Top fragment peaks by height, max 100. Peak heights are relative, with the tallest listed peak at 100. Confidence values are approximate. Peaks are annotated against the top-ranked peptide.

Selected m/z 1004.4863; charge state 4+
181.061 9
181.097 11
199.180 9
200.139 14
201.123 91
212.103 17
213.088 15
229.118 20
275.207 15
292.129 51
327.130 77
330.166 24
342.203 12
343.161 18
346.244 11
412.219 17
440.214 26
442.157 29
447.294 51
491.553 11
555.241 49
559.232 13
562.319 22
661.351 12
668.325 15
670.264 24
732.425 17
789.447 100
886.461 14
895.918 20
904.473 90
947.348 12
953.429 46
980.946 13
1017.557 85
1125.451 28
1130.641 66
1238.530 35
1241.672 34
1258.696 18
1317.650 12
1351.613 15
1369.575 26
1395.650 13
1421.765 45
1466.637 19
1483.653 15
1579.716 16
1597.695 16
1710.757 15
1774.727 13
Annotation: internal-AK (200.139), b2 (201.123), internal-PN (212.103), internal-DP (213.088), internal-DI (229.118), y2 (275.207), internal-YQ (292.129), internal-DPN (327.130), b3 (330.166), internal-IDI (342.203), internal-NDI (343.161), y3 (346.244), internal-PNDI (440.214), internal-DPND (442.157), y4 (447.294), internal-PNDID (555.241), y5 (562.319), internal-PNDIDI (668.325), y7 (732.425), y8 (789.447), y9-H2O (886.461), y9 (904.473), y10 (1017.557), y11 (1130.641), y12-NH3 (1241.672), y12 (1258.696), y13 (1421.765)
Hits:
1. SLEDPNDIDIIEFREEFGDDMIYQLLDGGLDTAKK (90%)
Mods: none; Chemical formula: C176H272N42O63S; Monoisotopic mass: 4013.9092 Da; Mass error: +1.7 ppm; Backbone bonds with an ion: 13 of 34

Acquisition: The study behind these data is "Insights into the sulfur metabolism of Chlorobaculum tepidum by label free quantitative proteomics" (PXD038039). The sample comes from Chlorobaculum tepidum TLS. Label-free proteomics of the green sulfur bacterium Chlorobaculum tepidum at different metabolic states: sulfur production (10 h), start (20 h) and end (40 h) of sulfur consumption after incubation. Whole cell lysates and purified extracellular sulfur globules were analysed. Conditions of this sample: material: whole cell lysate; time: 40 hours post incubation. The proteins had been digested by trypsin. Fragmented using HCD.